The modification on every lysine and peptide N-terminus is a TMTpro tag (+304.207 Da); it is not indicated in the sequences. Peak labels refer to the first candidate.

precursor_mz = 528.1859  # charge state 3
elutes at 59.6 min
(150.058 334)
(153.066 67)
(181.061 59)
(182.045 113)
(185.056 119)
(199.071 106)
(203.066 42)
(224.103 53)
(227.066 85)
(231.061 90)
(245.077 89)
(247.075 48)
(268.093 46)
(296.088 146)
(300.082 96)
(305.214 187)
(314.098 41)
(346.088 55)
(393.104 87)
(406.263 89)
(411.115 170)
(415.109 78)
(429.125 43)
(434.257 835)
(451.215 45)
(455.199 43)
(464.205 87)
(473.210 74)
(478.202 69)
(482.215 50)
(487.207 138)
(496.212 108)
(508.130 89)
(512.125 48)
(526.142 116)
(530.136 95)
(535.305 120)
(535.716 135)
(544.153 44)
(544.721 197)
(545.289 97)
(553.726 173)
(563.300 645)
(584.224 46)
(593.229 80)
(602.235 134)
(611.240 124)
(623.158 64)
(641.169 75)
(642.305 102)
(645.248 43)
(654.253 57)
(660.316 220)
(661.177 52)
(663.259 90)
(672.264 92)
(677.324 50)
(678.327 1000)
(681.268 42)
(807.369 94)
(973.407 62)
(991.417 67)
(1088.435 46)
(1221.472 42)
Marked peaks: 150.058 y1, 434.257 b1, 563.300 b2, 678.327 b3, 807.369 b4, 247.075 y2-NH3, 545.289 b2-H2O, 660.316 b3-H2O, 991.417 b6-H3PO4, 1221.472 b8-H3PO4, 406.263 a1, 535.305 a2, 203.066 internal DD-CO, 227.066 internal ED-H2O, 231.061 internal DD, 245.077 internal ED, 346.088 internal DDD, 305.214 whole tag
Leading candidate: EEDES[Phospho]DDDNM (prob. 99%)
Molecular formula: C51[13C]7H89N12[15N]2O33PS
Precursor mass error: +0.5 ppm
Matched intensity: 52%
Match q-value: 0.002
Organism: Homo sapiens
Neutral mass: 1581.536 Da
Residues whose order the peaks leave open: S5-N9

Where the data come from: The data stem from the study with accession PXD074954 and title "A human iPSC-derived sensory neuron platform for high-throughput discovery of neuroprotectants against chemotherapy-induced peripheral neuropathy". Species of origin: Homo sapiens. Experimental condition: run type: fraction series; extract: Fe-NTA phosphopeptide enrichment; fraction: 1. Proteins were subjected to digestion with trypsin. Fragmentation: HCD; instrument: Orbitrap Ascend.